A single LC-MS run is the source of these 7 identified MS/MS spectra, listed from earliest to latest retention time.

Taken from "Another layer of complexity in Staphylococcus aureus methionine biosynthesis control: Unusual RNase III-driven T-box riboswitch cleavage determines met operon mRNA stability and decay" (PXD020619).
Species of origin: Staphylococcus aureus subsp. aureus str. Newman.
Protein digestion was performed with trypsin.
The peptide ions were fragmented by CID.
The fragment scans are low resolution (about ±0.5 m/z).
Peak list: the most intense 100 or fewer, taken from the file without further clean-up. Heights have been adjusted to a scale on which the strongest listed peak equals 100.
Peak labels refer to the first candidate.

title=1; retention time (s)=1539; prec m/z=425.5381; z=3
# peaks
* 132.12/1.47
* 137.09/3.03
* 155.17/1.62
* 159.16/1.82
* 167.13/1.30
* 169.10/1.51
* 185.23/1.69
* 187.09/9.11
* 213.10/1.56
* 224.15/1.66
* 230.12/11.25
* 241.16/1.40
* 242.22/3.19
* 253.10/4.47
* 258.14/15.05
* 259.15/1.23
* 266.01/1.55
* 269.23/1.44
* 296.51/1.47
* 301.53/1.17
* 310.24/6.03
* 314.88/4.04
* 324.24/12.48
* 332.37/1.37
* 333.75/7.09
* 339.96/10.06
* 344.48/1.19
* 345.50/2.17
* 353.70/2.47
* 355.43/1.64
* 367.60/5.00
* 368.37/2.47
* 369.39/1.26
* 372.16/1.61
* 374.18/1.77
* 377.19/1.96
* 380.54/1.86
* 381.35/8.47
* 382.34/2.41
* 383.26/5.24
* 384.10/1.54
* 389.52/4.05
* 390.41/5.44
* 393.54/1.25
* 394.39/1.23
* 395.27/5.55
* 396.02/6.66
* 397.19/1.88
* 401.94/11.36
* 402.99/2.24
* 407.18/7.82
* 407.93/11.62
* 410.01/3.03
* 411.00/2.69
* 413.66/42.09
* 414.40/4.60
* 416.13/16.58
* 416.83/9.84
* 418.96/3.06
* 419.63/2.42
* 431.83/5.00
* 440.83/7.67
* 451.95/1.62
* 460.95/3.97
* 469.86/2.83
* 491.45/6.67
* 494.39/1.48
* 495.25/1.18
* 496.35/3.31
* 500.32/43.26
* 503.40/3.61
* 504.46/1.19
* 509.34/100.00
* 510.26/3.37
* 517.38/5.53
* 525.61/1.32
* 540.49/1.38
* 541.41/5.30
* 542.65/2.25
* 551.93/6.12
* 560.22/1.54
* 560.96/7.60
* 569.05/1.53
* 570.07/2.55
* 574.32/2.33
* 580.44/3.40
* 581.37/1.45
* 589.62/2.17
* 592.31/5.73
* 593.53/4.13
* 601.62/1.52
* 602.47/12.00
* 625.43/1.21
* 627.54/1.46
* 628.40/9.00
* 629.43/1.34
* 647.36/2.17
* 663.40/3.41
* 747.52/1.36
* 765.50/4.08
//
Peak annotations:
- 242.22: y2 +SK[Label:13C(6)15N(2)]
- 541.41: y5 +DAI
- 628.40: y6 +S
- 765.50: y7 +H
- 383.26: y7^2+
- 440.83: y8^2+ +D
- 509.34: y9^2+ +H
- 339.96: y9^3+
- 602.47: y10^2+ +W
- 401.94: y10^3+
- 258.14: b2 +AW
- 395.27: b3 +H
- 647.36: b5 +DH
- 324.24: b5^2+
- 500.32: y9-H2O^2+
- 416.13: b7-H2O^2+
- 230.12: a2
- 629.43: y6 isotope
Match: AWHDHSDAISK[Label:13C(6)15N(2)] (prob. 99%)
PTMs: a heavy SILAC label on K11; Formula: C49[13C]6H79N15[15N]2O18; Calculated mass: 1273.5931 Da; Intensity explained: 48%

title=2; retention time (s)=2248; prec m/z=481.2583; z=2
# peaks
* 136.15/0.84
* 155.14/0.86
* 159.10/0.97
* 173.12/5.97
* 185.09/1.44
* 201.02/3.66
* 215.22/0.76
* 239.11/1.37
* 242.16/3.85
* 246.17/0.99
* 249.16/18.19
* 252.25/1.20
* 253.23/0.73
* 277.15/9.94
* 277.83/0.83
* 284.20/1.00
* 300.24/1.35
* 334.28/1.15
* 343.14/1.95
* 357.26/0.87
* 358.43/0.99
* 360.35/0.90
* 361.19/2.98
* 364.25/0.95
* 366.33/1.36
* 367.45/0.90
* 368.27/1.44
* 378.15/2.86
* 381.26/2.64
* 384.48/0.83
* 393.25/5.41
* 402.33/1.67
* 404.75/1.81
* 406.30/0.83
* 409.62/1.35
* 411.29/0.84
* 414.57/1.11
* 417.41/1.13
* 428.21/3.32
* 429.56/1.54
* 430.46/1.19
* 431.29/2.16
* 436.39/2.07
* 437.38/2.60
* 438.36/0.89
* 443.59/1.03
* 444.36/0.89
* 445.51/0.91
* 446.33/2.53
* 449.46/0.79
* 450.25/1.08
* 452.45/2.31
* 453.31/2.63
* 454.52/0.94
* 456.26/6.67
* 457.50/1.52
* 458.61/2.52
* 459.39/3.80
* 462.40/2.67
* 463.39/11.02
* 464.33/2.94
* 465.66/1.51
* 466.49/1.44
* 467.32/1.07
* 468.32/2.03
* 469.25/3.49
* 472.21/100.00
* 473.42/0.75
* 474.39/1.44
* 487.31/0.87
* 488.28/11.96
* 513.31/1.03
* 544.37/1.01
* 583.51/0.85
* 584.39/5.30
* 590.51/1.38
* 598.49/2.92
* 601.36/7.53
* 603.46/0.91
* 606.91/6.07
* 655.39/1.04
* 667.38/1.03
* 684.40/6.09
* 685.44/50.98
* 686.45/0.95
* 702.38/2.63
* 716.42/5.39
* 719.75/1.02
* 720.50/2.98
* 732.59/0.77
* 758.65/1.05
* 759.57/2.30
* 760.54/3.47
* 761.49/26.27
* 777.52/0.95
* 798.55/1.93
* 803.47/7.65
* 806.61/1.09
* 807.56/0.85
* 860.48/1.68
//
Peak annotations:
- 242.16: y2 +SK[Label:13C(6)15N(2)]
- 584.39: y5 +VQD
- 685.44: y6 +T
- 277.15: b2 +YL
- 378.15: b3 +T
- 720.50: b6 +VQD
- 468.32: y4-NH3
- 459.39: b4-H2O
- 702.38: b6-H2O
- 249.16: a2
- 472.21: prec-H2O^2+
- 686.45: y6 isotope
Match: YLTVQDSK[Label:13C(6)15N(2)] (prob. 95%)
PTMs: a heavy SILAC label on K8; Formula: C36[13C]6H68N8[15N]2O15; Calculated mass: 960.5008 Da; Intensity explained: 49%

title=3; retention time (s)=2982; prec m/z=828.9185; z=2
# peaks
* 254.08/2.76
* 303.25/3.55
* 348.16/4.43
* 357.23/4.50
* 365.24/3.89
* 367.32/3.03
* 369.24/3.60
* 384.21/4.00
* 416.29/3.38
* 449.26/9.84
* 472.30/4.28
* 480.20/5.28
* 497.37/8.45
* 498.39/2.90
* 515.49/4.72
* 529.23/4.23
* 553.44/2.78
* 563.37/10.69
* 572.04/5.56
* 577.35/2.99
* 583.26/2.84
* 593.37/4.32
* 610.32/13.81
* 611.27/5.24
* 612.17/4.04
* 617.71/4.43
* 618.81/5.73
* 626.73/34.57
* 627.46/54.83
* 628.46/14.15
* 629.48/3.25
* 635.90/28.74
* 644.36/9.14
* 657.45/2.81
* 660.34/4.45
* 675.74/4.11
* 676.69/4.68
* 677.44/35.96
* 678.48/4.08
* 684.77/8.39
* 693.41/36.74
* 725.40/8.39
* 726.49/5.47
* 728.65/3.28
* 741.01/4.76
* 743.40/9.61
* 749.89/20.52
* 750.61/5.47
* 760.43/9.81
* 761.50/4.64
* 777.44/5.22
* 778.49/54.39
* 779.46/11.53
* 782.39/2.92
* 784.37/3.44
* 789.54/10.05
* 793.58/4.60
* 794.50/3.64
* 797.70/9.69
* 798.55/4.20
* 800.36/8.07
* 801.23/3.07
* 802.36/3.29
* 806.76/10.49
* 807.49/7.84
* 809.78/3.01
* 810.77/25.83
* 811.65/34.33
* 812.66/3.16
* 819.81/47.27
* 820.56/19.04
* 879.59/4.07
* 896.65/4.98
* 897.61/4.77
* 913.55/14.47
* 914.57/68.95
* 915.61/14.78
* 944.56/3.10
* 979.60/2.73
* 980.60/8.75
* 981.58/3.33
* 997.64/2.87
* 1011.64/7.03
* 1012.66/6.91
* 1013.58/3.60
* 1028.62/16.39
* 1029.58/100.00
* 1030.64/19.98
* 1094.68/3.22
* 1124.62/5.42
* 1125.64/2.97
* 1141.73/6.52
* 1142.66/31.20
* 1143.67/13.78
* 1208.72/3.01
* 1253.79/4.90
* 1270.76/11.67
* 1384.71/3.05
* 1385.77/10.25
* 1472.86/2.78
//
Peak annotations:
- 348.16: y2 +YR[Label:13C(6)15N(4)]
- 449.26: y3 +T
- 563.37: y4 +N
- 677.44: y5 +N
- 778.49: y6 +T
- 914.57: y7 +K[Label:13C(6)15N(2)]
- 1029.58: y8 +D
- 1142.66: y9 +I
- 1270.76: y10 +Q
- 635.90: y10^2+
- 1385.77: y11 +D
- 693.41: y11^2+
- 749.89: y12^2+ +I
- 800.36: y13^2+ +T
- 628.46: b6
- 743.40: b7 +D
- 879.59: b8 +K[Label:13C(6)15N(2)]
- 980.60: b9 +T
- 1094.68: b10 +N
- 1208.72: b11 +N
- 1472.86: b13 +TY
- 660.34: y5-NH3
- 760.43: y6-H2O
- 896.65: y7-H2O
- 1011.64: y8-H2O
- 1124.62: y9-H2O
- 1253.79: y10-NH3
- 369.24: b4-H2O
- 497.37: b5-H2O
- 610.32: b6-H2O
- 725.40: b7-H2O
- 819.81: prec-H2O^2+
- 611.27: b6-H2O isotope
- 629.48: b6 isotope
- 678.48: y5 isotope
- 779.46: y6 isotope
- 915.61: y7 isotope
- 981.58: b9 isotope
- 1030.64: y8 isotope
- 1143.67: y9 isotope
Match: GTIDQIDK[Label:13C(6)15N(2)]TNNTYR[Label:13C(6)15N(4)] (prob. 99%)
PTMs: a heavy SILAC label on K8 and a heavy SILAC label on R14; Formula: C56[13C]12H111N15[15N]6O26; Calculated mass: 1655.8234 Da; Intensity explained: 60%

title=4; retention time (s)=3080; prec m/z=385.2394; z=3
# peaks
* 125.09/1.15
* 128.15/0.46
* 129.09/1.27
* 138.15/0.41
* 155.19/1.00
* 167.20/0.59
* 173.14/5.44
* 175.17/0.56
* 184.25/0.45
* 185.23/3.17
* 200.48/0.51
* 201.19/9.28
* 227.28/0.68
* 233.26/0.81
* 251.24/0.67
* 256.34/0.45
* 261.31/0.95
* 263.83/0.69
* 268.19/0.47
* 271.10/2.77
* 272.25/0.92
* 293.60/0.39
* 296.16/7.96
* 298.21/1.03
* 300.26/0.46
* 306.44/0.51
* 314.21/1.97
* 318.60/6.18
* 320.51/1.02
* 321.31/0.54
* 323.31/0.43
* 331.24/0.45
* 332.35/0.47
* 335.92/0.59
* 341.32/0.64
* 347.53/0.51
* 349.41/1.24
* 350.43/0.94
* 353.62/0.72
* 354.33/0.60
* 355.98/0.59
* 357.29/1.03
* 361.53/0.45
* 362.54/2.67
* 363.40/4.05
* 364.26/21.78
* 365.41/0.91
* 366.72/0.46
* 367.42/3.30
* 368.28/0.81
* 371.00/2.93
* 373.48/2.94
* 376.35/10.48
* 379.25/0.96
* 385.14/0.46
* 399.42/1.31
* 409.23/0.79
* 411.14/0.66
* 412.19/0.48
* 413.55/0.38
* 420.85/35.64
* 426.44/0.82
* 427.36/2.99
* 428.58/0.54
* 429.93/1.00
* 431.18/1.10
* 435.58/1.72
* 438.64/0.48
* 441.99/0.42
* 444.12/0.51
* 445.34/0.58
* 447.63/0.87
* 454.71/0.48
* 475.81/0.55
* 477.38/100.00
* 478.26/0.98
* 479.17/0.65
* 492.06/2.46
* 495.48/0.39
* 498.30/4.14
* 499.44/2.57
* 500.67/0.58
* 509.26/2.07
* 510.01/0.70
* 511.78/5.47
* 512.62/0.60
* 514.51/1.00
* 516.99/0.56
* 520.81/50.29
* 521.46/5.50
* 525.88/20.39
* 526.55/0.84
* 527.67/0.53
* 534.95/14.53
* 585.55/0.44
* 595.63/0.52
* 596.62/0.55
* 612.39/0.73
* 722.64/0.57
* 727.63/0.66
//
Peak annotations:
- 185.23: y3^2+ +TIK[Label:13C(6)15N(2)]
- 520.81: y9^2+
- 363.40: b3 +ILK[Label:13C(6)15N(2)]
- 477.38: b4 +N
- 511.78: y9-H2O^2+
- 478.26: b4 isotope
Match: ILK[Label:13C(6)15N(2)]NHNGTIK[Label:13C(6)15N(2)] (prob. 85%)
PTMs: a heavy SILAC label on K3 and a heavy SILAC label on K10; Formula: C38[13C]12H88N12[15N]4O14; Calculated mass: 1152.6950 Da; Intensity explained: 43%

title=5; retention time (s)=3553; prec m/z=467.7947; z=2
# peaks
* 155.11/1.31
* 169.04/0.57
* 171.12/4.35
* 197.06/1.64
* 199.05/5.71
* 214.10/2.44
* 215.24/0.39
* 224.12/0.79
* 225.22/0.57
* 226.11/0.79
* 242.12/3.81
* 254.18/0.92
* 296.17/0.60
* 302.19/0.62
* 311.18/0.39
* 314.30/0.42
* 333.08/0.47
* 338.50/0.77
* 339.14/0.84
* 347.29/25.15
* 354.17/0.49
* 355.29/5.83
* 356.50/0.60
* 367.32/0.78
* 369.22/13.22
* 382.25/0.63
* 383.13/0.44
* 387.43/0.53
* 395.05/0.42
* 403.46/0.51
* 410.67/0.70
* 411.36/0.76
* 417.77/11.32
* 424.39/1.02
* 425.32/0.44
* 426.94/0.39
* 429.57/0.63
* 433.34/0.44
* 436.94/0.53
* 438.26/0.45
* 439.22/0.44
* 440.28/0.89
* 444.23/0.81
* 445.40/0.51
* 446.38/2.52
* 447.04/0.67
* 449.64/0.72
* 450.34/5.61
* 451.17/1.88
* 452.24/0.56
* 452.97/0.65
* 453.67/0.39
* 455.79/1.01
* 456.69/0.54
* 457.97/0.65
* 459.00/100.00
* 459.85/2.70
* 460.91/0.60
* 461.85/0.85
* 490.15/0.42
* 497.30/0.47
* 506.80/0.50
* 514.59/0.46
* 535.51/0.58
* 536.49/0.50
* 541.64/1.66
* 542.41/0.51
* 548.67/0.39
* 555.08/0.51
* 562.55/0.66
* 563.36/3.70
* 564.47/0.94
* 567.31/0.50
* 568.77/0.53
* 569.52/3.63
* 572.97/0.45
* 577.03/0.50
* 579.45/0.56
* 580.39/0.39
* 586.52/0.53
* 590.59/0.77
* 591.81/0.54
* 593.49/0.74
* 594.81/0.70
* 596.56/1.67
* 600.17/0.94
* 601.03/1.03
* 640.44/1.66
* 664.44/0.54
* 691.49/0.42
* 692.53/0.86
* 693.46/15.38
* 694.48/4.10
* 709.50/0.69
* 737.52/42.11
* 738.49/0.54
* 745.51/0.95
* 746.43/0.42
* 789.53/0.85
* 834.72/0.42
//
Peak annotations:
- 355.29: y3 +TVK[Label:13C(6)15N(2)]
- 693.46: y6 +PQI
- 347.29: y6^2+
- 242.12: b2 +QL
- 563.36: b5-NH3
- 214.10: a2
- 459.00: prec-H2O^2+
- 564.47: b5-NH3 isotope
- 694.48: y6 isotope
Match: QLPQITVK[Label:13C(6)15N(2)] (prob. 98%)
PTMs: a heavy SILAC label on K8; Formula: C36[13C]6H75N9[15N]2O12; Calculated mass: 933.5739 Da; Intensity explained: 52%

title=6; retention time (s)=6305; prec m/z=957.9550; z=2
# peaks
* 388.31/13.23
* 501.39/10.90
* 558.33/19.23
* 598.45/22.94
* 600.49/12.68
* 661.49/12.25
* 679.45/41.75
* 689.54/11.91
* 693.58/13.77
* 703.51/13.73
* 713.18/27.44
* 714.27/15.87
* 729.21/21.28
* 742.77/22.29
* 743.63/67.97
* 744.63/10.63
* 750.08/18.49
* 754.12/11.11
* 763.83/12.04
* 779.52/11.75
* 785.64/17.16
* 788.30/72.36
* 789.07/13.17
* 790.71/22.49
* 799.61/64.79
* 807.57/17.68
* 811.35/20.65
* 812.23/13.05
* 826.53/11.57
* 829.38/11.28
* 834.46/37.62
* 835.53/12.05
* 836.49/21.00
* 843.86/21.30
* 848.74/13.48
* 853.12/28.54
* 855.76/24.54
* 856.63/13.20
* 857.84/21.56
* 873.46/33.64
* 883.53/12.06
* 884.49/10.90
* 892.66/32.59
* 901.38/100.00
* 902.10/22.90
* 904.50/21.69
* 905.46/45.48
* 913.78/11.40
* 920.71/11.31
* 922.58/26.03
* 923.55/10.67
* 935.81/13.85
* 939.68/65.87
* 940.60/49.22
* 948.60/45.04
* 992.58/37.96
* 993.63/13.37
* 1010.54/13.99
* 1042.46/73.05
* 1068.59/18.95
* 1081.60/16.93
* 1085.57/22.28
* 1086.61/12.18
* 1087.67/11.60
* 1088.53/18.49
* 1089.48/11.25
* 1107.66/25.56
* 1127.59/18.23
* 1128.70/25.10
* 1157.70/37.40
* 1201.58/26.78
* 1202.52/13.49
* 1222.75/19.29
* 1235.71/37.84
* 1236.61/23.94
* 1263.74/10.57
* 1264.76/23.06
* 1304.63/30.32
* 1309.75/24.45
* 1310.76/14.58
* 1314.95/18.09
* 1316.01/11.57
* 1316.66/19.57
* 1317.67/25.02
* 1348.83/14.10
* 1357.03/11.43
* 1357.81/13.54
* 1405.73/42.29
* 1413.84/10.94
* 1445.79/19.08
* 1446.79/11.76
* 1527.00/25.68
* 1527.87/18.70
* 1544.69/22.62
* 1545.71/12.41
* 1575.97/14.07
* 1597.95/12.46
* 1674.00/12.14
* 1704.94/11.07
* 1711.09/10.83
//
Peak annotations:
- 558.33: y5
- 834.46: y7 +FE
- 905.46: y8 +A
- 1042.46: y9 +H
- 1157.70: y10 +D
- 1304.63: y11 +F
- 1405.73: y12 +T
- 703.51: y12^2+
- 788.30: y14^2+ +GL
- 1704.94: y15 +E
- 853.12: y15^2+
- 901.38: y16^2+ +P
- 873.46: b8
- 1010.54: b9 +H
- 1081.60: b10 +A
- 1357.81: b12 +FE
- 679.45: b12^2+
- 992.58: b9-H2O
- 948.60: prec-H2O^2+
- 835.53: y7 isotope
- 993.63: b9-H2O isotope
Match: IPEGLTFDHAFEC[Carbamidomethyl]VGGR[Label:13C(6)15N(4)] (prob. 99%)
PTMs: carbamidomethylation on C13 and a heavy SILAC label on R17; Formula: C78[13C]6H125N19[15N]4O26S; Calculated mass: 1913.8970 Da; Intensity explained: 32%

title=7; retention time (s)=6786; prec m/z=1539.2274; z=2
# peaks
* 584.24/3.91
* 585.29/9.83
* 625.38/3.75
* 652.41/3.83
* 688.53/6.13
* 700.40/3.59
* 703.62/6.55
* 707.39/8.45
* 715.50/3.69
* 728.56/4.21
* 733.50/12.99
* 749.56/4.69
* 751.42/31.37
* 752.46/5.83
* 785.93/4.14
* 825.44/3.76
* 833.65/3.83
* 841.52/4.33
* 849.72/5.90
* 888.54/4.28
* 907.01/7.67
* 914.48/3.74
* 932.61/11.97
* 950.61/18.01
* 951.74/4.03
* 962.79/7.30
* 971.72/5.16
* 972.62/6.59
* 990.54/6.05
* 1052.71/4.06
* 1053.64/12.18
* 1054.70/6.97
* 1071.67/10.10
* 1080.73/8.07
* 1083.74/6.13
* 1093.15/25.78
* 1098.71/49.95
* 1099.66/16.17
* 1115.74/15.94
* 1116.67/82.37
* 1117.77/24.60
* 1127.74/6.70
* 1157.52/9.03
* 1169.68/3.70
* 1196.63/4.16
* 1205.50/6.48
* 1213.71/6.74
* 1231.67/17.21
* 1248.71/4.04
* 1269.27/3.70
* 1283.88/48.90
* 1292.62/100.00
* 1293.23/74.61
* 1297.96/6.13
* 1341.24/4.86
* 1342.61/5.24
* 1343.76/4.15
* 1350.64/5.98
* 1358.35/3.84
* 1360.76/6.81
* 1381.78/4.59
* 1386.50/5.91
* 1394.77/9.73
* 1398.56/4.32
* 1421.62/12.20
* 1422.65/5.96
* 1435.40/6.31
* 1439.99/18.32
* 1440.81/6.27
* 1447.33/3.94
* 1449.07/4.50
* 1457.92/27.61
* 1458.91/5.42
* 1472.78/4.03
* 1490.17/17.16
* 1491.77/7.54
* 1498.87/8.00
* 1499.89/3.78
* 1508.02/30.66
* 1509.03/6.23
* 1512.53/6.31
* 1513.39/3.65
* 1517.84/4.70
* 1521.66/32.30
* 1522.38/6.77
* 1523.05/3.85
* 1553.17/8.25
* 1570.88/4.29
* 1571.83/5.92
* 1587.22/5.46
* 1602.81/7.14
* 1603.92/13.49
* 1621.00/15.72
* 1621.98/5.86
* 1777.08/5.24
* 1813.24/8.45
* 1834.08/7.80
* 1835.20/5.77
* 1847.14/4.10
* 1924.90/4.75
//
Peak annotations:
- 585.29: y5
- 751.42: y6 +R[Label:13C(6)15N(4)]
- 1116.67: y9 +HLD
- 1231.67: y10 +D
- 1570.88: y13 +IPE
- 1813.24: y15 +IE
- 1157.52: y19^2+
- 1292.62: y22^2+ +LGT
- 1508.02: b13
- 1621.00: b14 +I
- 1847.14: b16 +PE
- 733.50: y6-H2O
- 1098.71: y9-H2O
- 1213.71: y10-H2O
- 1283.88: y22-H2O^2+
- 990.54: b9-NH3
- 1248.71: b11-NH3
- 1602.81: b14-H2O
- 1603.92: b14-NH3
- 1457.92: y12 or y25^2+
- 752.46: y6 isotope
- 1117.77: y9 isotope
- 1509.03: b13 isotope
- 1621.98: b14 isotope
Match: YTNDLGTEIEEIEIPEDHLDR[Label:13C(6)15N(4)]AEEAR[Label:13C(6)15N(4)] (prob. 99%)
PTMs: a heavy SILAC label on R21 and a heavy SILAC label on R26; Formula: C117[13C]12H201N27[15N]8O51; Calculated mass: 3076.4376 Da; Intensity explained: 47%